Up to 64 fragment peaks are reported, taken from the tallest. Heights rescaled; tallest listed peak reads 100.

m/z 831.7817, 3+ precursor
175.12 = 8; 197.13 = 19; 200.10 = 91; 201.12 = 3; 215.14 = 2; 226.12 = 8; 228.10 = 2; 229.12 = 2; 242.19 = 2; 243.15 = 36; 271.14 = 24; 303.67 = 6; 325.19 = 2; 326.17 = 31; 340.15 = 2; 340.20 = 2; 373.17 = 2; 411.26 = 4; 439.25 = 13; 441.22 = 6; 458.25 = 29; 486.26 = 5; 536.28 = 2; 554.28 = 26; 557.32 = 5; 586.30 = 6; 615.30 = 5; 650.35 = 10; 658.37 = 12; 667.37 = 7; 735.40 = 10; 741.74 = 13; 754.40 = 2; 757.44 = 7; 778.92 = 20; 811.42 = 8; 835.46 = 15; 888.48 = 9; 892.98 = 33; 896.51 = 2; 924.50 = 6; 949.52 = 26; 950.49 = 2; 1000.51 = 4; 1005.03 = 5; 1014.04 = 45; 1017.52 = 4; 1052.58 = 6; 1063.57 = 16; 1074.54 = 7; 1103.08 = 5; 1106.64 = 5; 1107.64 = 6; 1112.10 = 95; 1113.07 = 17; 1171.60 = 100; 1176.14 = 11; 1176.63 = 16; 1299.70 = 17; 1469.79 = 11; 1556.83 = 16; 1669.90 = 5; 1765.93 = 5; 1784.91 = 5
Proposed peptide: AAGAPVEVDIGALKPGEM[Oxidation]LTVPWR [strong, 90%]
Modifications: oxidation on M18
Elemental formula: C112H181N29O33S
Monoisotopic mass: 2492.3097 Da
Precursor error: +5.4 ppm
Intensity explained: 52%
Bond coverage: 9 of 23
Measured neutral mass: 2492.323 Da
Residues whose order the peaks leave open: A1-G3, V8-L19, P22-W23
Peak annotations: y1+ 175.12 | y3+ 458.25 | y4+ 557.32 | y5+ 658.37 | y17++ 949.52 | y18++ 1014.04 | y19++ 1063.57 | y20++ 1112.10 | b3+ 200.10 | b4+ 271.14 | y3-NH3+ 441.22 | y18-H2O++ 1005.03 | y20-H2O++ 1103.08 | a4+ 243.15 | internal PV 197.13 | internal TV 201.12 | internal LT 215.14 | internal GAP 226.12 | internal VE 229.12 | internal LK 242.19 | internal GAPV 325.19 | internal PVE 326.17 | internal LTVP 411.26

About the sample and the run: Sample organism: Burkholderia sp. H5.7(2011). Experimental condition: strain: SRS-46; genome: SAMN08567954; material: cells; treatment: untreated (no uranium); dose: 0 µM uranium; time: 1 day; medium: 4 M medium with 0.04% yeast extract. Peptides were generated by digestion with trypsin. For these measurements the instrument was Q Exactive.